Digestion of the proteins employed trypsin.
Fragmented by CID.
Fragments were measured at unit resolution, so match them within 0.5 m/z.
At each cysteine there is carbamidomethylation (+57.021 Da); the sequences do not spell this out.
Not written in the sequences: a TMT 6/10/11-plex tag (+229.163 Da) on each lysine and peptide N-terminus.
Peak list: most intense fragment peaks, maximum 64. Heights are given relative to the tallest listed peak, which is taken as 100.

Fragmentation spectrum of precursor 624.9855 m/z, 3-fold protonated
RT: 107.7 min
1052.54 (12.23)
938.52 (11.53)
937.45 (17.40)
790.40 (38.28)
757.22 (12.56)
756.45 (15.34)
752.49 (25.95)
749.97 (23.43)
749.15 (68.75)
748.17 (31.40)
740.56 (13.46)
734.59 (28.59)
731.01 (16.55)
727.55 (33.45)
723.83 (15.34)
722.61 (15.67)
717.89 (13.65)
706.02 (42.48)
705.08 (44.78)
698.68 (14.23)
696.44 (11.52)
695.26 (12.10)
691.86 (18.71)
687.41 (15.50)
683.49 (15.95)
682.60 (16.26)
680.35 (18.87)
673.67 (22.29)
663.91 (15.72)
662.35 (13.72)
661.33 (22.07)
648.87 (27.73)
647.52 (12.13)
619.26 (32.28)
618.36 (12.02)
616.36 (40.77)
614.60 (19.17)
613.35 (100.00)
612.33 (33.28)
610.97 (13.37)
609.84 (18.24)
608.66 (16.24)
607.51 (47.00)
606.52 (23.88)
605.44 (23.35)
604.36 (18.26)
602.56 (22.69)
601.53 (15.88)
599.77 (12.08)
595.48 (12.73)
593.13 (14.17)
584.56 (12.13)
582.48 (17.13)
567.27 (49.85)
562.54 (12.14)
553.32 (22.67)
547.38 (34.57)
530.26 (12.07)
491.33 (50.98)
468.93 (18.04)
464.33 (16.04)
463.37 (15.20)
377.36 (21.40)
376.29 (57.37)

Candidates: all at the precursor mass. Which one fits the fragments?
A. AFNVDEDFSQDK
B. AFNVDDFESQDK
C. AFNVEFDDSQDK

C. b and y ion matches: 7 for A, 7 for B and 11 for C.

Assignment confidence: 0.99
Marked peaks: y1 376.29, y6²⁺ 468.93, y2 491.33, b8²⁺ 584.56, b4 661.33, b10²⁺ 691.86, b11²⁺ 749.15, b5 790.40, b6 937.45, b6 M+1 938.52, b7 1052.54